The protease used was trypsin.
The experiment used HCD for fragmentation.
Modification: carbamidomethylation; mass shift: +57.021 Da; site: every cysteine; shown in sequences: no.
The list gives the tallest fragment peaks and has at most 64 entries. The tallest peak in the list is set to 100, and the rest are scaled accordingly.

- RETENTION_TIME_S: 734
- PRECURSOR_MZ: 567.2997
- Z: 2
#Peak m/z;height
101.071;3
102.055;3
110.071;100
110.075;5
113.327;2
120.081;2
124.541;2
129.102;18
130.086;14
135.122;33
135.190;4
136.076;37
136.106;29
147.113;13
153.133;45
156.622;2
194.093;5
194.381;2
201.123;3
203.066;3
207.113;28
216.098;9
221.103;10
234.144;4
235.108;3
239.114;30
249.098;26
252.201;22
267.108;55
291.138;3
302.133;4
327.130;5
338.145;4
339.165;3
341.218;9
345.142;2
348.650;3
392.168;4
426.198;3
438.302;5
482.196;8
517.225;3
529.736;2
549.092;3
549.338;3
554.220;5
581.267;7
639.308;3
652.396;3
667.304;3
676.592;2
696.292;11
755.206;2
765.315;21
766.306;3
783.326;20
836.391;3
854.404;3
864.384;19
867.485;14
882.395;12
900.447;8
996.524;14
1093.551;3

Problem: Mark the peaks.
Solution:
* 153.133 = y1 +K(+6)
* 252.201 = y2 +V
* 438.302 = y4 +SV
* 652.396 = y6 +VD
* 867.485 = y8 +SQ
* 996.524 = y9 +E
* 267.108 = b2 +HE
* 482.196 = b4 +SQ
* 581.267 = b5 +V
* 291.138 = b5++
* 696.292 = b6 +D
* 348.650 = b6++
* 783.326 = b7 +S
* 392.168 = b7++
* 882.395 = b8 +V
* 135.122 = y1-H2O
* 136.106 = y1-NH3
* 249.098 = b2-H2O
* 765.315 = b7-H2O
* 766.306 = b7-NH3
* 864.384 = b8-H2O
* 239.114 = a2
* 854.404 = a8
* 203.066 = internal DS
* 216.098 = internal SQ
* 302.133 = internal VDS
* 327.130 = internal ESQ-H2O
* 345.142 = internal ESQ
* 101.071 = imm(Q)
* 102.055 = imm(E)
* 110.071 = imm(H)

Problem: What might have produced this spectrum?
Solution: {"HESQVDSVVK(+6)": "high, 99%"}

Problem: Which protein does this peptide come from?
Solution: Receptor expression-enhancing protein 5 (Reep5, Q60870), residues 144 to 153.

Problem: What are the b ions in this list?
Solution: b2, b4, b5, b6, b7 and b8.